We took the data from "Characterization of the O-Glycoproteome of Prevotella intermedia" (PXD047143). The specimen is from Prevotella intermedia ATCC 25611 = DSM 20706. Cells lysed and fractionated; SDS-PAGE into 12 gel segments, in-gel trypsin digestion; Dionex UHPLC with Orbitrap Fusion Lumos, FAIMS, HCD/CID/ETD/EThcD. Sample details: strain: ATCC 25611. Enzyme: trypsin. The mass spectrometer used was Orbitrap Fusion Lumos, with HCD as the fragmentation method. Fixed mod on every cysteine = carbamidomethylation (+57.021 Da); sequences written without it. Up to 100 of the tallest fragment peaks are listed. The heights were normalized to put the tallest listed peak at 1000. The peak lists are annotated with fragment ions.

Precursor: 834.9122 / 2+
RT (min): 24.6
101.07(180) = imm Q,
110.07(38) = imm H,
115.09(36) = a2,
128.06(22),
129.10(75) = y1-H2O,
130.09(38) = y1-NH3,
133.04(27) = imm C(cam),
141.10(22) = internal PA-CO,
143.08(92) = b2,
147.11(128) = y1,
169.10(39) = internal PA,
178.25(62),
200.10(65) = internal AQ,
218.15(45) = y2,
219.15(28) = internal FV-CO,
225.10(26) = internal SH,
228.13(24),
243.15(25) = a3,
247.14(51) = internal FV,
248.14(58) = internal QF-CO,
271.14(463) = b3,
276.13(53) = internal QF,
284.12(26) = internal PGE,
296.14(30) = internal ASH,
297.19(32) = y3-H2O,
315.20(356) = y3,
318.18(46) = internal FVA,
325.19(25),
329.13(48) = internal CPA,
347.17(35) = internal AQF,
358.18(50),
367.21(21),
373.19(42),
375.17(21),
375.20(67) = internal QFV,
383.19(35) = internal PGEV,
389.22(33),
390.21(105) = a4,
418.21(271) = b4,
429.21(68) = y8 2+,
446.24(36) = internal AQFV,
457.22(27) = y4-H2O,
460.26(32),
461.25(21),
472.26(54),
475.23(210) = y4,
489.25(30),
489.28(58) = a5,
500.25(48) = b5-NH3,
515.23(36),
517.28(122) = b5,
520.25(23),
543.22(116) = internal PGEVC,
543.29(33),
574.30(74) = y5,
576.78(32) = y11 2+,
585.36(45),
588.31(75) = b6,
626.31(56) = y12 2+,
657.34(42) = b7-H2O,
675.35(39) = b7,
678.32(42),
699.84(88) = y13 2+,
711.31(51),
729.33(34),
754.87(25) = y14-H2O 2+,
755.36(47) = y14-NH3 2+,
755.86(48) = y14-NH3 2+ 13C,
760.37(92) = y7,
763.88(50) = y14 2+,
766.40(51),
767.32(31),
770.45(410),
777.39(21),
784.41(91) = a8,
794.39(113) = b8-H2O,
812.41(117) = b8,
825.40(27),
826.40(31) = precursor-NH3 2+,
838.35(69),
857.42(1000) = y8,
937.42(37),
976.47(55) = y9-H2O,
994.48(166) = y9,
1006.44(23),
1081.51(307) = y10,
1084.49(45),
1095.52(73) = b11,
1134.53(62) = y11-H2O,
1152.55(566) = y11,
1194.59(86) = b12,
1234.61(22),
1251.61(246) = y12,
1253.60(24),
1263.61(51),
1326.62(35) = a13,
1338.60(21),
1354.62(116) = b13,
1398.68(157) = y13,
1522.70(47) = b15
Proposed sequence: AAQFVASHPGEVCPAK
Confidence in the match: very high, 99%
Modifications: only the fixed ones
Precursor error: +0.5 ppm
Share of listed intensity explained: 82%
Backbone bonds with an ion: 13 of 15
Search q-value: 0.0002
Source protein: Alkyl hydroperoxide reductase C (ahpC, A0A0H5B3W0)
Position in protein: 155-170
Species: Prevotella intermedia
Precursor neutral mass: 1667.810 Da
Order taken from the database: G10-E11